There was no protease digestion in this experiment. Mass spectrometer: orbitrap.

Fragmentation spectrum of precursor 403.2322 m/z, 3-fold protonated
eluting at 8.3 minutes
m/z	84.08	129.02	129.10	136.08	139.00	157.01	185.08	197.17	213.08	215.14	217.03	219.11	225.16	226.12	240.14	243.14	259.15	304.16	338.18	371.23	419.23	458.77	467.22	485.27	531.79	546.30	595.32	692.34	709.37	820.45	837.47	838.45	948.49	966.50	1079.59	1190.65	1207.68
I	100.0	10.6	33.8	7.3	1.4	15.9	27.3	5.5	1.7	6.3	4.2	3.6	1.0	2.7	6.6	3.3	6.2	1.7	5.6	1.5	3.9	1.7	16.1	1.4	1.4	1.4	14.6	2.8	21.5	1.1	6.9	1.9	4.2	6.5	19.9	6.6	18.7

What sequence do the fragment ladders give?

The neutral mass is 1206.675 Da for the 3+ precursor at m/z 403.2322.

Take water plus a proton (19.018) as the start and read the y series from the C-terminus:
y2 338.18: +319.16 = a gap (could be R + Y, in either order)
y3 467.22: +129.04 = E
y4 595.32: +128.10 = K
y5 709.37: +114.05 = N
y6 837.47: +128.10 = K
y7 966.50: +129.03 = E
y8 1079.59: +113.09 = L/I
Between the last y ion and the whole peptide (MH+): 128.09 = K

These singly charged ions give only part of the sequence: KLEKNKE[319.16]. Leu and Ile weigh the same, so both are written L.

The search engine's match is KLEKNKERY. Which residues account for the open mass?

- RY: calculated 319.164, observed 319.16
Whole peptide: calculated 1206.672 Da, measured 1206.675.

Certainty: 99%
Annotated peaks:
y2 338.18
y3 467.22
y4 595.32
y5 709.37
y6 837.47
y6 2+ 419.23
y7 966.50
y8 1079.59
b3 371.23
y5-NH3 692.34
y7-H2O 948.49
y8-NH3 2+ 531.79
b2-NH3 225.16
precursor 1207.68
internal LEKN 485.27
imm(K-NH3) 84.08
imm(Y) 136.08